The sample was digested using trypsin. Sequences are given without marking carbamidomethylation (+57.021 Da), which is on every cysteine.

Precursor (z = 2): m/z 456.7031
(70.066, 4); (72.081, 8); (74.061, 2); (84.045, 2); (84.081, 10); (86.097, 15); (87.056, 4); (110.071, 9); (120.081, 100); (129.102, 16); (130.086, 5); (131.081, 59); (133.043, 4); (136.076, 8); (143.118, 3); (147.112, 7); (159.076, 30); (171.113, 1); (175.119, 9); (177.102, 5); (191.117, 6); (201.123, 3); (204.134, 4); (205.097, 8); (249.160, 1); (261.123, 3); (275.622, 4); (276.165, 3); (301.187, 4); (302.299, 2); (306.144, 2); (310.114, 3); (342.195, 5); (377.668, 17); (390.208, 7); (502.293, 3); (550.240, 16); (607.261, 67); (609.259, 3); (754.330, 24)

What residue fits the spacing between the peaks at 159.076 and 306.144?
A gap of 147.068 fits phenylalanine (F), residue mass 147.068.

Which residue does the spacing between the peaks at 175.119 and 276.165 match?
Spacing 101.046 -> threonine (T), residue mass 101.048.

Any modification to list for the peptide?
No modification to report.

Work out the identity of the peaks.
y1 +R (175.119), y2 +T (276.165), y3 +N (390.208), y4 +C (550.240), y4(2+) (275.622), y5 +G (607.261), y6 +F (754.330), y6(2+) (377.668), b2 +SA (159.076), b3 +F (306.144), a2 (131.081), FG-CO internal (177.102), FG internal (205.097), imm. T (74.061), imm. N (87.056), imm. F (120.081), imm. C(cam) (133.043)

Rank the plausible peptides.
- SAFGCNTR	0.99

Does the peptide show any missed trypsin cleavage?
Missed cleavages: none.

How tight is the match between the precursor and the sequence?
-0.3 ppm, based on a calculated m/z of 456.7033.

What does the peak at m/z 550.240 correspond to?
Peak m/z 550.240 -> y4: the last 4 residues (CNTR), charge 1+.